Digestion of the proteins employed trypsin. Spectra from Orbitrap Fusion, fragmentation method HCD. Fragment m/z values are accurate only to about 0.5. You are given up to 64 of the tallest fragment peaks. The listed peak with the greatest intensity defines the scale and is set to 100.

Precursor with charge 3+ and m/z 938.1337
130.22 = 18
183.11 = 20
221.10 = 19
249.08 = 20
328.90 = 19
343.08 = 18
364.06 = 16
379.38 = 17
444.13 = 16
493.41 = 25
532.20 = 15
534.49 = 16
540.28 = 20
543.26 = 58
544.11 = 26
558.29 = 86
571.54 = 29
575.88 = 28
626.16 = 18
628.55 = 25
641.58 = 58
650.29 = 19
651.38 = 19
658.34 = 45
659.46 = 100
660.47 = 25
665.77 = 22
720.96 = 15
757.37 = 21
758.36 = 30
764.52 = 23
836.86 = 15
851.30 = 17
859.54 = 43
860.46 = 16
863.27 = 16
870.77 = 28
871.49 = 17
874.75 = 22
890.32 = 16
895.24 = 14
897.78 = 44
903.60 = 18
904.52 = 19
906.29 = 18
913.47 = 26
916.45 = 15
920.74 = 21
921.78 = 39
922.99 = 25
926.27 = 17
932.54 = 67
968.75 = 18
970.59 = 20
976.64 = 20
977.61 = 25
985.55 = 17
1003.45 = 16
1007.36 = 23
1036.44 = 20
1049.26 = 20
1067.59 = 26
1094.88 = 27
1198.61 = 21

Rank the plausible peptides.
ARMPSVDINTITFDTGSFTVTPDQAK (firm)

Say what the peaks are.
b(7)^2+ at 379.38 | y(5)-18 at 540.28 | b(5) at 543.26 | b(5) iso1 at 544.11 | y(5) at 558.29 | y(11)^2+ at 575.88 | b(12)^2+ at 650.29 | y(6) at 659.46 | y(6) iso1 at 660.47 | b(7) or y(14)^2+ at 757.37 | y(7) at 758.36 | y(8) at 859.54 | prec-18^3+ at 932.54 | b(18)-18^2+ at 968.75 | b(18)^2+ at 977.61 | b(10)-18 at 1067.59 | b(11) at 1198.61

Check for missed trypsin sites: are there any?
1 missed, following R2.

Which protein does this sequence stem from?
OmpA-like domain-containing protein (TK0001_0452, A0A2N9AI71), residues 597 to 622 (not unique: other genes encoding it, 1).

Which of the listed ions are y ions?
y5, y6, y7, y8 and y11.